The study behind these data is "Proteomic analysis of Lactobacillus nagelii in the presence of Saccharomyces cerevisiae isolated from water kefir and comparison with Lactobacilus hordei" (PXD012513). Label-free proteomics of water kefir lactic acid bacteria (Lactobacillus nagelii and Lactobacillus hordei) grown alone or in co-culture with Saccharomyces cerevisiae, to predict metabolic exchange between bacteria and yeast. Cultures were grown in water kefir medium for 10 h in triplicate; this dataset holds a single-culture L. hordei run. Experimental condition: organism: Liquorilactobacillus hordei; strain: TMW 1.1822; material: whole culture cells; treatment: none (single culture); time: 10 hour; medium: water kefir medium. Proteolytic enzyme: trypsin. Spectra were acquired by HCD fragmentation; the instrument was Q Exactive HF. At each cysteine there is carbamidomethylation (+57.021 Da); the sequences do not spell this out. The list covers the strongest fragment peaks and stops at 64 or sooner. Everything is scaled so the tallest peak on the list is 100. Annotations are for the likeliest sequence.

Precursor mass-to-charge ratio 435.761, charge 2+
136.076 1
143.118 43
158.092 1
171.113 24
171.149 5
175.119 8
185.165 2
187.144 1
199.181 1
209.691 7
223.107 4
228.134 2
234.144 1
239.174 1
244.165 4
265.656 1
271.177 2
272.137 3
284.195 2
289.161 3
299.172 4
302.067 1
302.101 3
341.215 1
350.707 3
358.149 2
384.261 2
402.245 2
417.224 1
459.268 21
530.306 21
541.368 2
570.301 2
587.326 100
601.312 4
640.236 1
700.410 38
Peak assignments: a2 143.118; y1-NH3 158.092; b2 171.113; y1 175.119; int(IN) 228.134; y5++ 265.656; y2-NH3 272.137; b3 284.195; y2 289.161; int(IGAG) 299.172; b4 341.215; y7++ 350.707; y3 402.245; y4 459.268; y5 530.306; y6-NH3 570.301; y6 587.326; y7 700.410
Putative IDs:
- GIIGAGINR (very strong)
Modifications: none; Chemical formula: C37H67N13O11; Calculated mass: 869.5083 Da; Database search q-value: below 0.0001